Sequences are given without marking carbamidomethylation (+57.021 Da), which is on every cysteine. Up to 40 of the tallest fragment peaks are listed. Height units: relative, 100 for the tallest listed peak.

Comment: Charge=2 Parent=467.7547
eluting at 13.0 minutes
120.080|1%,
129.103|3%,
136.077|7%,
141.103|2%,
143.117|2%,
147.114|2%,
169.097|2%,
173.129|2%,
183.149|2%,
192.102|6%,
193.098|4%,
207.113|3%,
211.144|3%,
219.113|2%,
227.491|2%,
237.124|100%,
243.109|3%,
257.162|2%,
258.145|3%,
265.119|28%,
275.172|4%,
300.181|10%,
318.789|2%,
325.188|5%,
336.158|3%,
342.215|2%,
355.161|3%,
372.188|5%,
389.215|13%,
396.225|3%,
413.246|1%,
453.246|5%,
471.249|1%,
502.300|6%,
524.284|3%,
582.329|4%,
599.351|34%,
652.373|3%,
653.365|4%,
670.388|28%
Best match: TYAPLNQK
Confidence: confident
Close rivals: none in contention
Modified residues: none | Molecular formula: C42H67N11O13 | Calculated monoisotopic mass: 933.4920 Da | Precursor error: +3.1 ppm | Matched intensity: 88% | Cleavages seen: 6 of 7 | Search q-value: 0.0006 | Observed mass: 933.495 Da | Order not fixed by the main ion series: T1-Y2
Peaks accounted for: y1-H2O at 129.103, Y immonium at 136.077, AP-CO internal at 141.103, y1 at 147.114, AP internal at 169.097, PL-CO internal at 183.149, PL internal at 211.144, a2 at 237.124, NQ internal at 243.109, y2-H2O at 257.162, y2-NH3 at 258.145, b2 at 265.119, y2 at 275.172, y5++ at 300.181, PLN internal at 325.188, b3 at 336.158, y3-NH3 at 372.188, y3 at 389.215, APLN internal at 396.225, PLNQ internal at 453.246, y4 at 502.300, y5-NH3 at 582.329, y5 at 599.351, y6-NH3 at 653.365, y6 at 670.388

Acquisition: The digesting enzyme was trypsin. Fragmentation: HCD; instrument: Q Exactive HF.